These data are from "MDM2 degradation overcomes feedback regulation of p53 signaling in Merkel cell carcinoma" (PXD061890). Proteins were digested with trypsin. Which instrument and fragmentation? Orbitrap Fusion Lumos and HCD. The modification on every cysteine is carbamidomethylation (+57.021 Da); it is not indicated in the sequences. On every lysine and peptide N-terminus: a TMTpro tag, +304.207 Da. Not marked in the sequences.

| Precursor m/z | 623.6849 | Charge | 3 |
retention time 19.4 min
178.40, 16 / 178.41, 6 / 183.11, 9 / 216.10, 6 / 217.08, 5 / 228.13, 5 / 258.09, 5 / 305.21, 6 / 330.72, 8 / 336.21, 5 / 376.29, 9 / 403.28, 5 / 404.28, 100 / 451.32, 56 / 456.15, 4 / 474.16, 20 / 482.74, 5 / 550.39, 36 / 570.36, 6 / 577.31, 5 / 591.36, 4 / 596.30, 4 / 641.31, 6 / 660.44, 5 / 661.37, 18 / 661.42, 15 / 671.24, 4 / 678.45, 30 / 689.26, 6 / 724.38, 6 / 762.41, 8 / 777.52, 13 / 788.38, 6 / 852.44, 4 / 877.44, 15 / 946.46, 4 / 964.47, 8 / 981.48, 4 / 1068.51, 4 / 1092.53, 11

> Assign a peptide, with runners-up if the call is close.
* VPCTDSQVQVK (firm)

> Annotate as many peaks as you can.
216.10 internal-SQ, 217.08 internal-TD, 228.13 internal-QV, 258.09 internal-PC, 305.21 cleaved tag, 376.29 a1, 404.28 b1, 451.32 y1, 474.16 internal-PCTD, 550.39 y2, 660.44 y3-H2O, 661.37 b3, 661.42 y3-NH3, 678.45 y3, 689.26 internal-PCTDSQ, 724.38 y10-H2O++, 762.41 b4, 777.52 y4, 877.44 b5, 946.46 b6-H2O, 964.47 b6, 1092.53 b7

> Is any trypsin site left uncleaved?
The peptide contains none.

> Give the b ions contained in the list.
b1, b3, b4, b5, b6 and b7.